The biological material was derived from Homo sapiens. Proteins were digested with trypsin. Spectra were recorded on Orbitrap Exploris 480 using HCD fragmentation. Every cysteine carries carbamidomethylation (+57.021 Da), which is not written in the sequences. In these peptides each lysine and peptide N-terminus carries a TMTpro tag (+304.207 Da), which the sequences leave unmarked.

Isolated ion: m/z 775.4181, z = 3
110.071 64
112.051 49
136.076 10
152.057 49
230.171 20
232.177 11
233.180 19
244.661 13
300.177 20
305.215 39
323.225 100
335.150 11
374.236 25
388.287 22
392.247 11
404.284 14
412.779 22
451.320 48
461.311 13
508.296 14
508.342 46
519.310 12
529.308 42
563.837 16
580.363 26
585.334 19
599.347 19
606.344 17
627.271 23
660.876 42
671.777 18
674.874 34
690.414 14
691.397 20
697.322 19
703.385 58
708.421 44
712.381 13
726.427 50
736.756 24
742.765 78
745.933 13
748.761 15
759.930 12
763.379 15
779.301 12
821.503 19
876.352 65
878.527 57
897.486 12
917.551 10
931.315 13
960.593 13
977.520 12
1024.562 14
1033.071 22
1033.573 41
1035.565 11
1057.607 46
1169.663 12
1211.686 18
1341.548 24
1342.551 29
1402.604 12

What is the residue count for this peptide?
A total of 16 residues.

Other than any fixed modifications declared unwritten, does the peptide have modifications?
Yes, list phosphorylation on S8.

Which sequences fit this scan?
RVTQGAAS(ph)PGHGIQEK, 98%

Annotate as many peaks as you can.
ion	m/z
H immonium	110.071
whole tag	305.215
y1+	451.320
b1+	461.311
y6++	508.296
b8-H3PO4++	529.308
y2+	580.363
y8++	585.334
b10-H3PO4++	606.344
b11-H3PO4++	674.874
y3-H2O+	690.414
y3-NH3+	691.397
b12-H3PO4++	703.385
y3+	708.421
precursor-H3PO4+++	742.765
b13-H3PO4++	759.930
y4+	821.503
y5+	878.527
b6+	917.551
b8-H3PO4+	1057.607
y8+	1169.663
b10-H3PO4+	1211.686